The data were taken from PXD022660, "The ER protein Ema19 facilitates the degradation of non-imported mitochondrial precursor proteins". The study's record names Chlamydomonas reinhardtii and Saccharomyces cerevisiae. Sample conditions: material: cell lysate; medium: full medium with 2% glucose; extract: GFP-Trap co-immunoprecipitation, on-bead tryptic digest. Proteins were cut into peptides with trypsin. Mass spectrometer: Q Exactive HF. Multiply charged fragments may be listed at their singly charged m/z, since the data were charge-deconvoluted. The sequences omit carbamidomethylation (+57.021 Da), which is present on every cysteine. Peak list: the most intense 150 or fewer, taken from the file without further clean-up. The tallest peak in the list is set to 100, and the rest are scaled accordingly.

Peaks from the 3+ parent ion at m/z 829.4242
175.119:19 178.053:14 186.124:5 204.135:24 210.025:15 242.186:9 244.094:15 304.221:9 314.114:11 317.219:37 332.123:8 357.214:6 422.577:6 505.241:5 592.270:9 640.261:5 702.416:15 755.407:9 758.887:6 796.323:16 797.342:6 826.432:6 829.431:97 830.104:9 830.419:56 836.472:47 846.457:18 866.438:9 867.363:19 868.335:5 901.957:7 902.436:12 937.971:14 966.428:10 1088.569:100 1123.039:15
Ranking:
#1 LKDQQAAAGNSSQDNKQANTVLGK | 90%
PTMs: none; Mass error: -0.5 ppm; Intensity explained: 35%; Order not shown by the fragments: L1-K2, Q4-A6, A8-Q17, A18-V21, G23-K24
Explained peaks: 186.124 = y2-H2O+ | 204.135 = y2+ | 242.186 = b2+ | 317.219 = y3+ | 357.214 = b3+ | 702.416 = y7+ | 755.407 = b7+ | 829.431 = precursor+++ | 866.438 = y17++ | 901.957 = y18++ | 1123.039 = y22++